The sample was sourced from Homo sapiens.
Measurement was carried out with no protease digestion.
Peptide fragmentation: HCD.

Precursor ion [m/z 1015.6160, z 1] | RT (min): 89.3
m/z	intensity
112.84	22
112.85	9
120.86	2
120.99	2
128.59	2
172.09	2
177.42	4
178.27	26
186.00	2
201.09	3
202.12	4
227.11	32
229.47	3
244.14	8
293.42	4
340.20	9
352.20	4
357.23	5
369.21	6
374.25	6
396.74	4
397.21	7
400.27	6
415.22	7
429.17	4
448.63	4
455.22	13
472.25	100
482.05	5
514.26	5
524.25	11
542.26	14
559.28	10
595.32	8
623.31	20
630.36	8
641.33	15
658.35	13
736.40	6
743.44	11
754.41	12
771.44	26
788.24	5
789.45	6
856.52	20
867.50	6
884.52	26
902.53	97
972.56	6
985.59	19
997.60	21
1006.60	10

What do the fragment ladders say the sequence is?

The precursor's neutral mass is 1014.609 Da, given m/z 1015.6160 and charge 1+.

b-ion series, N-terminus onward, starting at 1.007 (a proton):
b2 244.14: +243.13 = a gap that could be D + K, or R + S
b3 357.23: +113.09 = L/I
b4 472.25: +115.02 = D
b5 559.28: +87.03 = S
b6 658.35: +99.07 = V
b7 771.44: +113.09 = L/I
b8 884.52: +113.08 = L/I
MH+ less water exceeds the last b ion by 113.09, corresponding to L/I

Reading, N- to C-terminus: [gap 243.13]LDSVLLL (unresolved stretches are given as masses). Leu and Ile weigh the same, so both are written L.

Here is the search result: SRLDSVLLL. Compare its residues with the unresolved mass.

The gap of 243.13 is SR, calculated 243.133.
Calculated mass 1014.607 Da; observed 1014.609 Da.

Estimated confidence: 0.99
Marked peaks: b2 (244.14) | b3 (357.23) | internal-LDSV (415.22) | b4-NH3 (455.22) | b4 (472.25) | b5-NH3 (542.26) | b5 (559.28) | a6 (630.36) | b6-NH3 (641.33) | b6 (658.35) | a7 (743.44) | b7-NH3 (754.41) | b7 (771.44) | a8 (856.52) | b8-NH3 (867.50) | b8 (884.52) | prec-H2O (997.60)